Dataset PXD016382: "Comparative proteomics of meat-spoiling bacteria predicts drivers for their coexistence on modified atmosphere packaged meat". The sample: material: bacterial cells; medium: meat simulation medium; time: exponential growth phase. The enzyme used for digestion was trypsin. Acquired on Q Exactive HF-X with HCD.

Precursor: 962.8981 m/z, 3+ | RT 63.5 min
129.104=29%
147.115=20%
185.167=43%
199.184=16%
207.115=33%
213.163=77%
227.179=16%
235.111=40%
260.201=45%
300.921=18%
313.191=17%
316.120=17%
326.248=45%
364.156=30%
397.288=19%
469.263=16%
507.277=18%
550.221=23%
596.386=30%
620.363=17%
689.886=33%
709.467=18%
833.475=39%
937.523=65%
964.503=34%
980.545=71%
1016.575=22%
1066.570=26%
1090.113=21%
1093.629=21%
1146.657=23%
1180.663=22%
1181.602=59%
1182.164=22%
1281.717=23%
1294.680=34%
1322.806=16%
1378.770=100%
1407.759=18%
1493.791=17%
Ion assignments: b2 at 213.163, y8 at 937.523, y10 at 1181.602, y2 at 260.201, b3 at 326.248, a2 at 185.167, y11 at 1294.680, b6 at 596.386, y1-H2O at 129.104, y9 at 1066.570, y1 at 147.115, b4 at 397.288, y12 at 1407.759, b7 at 709.467, y5++ at 313.191, y8++ at 469.263, LL internal at 227.179, LL-CO internal at 199.184
Assignment: VLLAQALFGKPDILLLDEPTNHLDLK
Confidence: confident
Modified residues: none | Molecular formula: C134H220N32O38 | Precursor mass error: +15.9 ppm | Matched intensity: 47% | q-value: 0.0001 | Protein: ABC transporter ATP-binding protein (ykpA, A0A1D2KY73) | Protein positions: 165-190 | Measured neutral mass: 2885.672 Da | Order not shown by the fragments: V1-L2, Q5-A6, F8-L14, P19-N21, H22-D24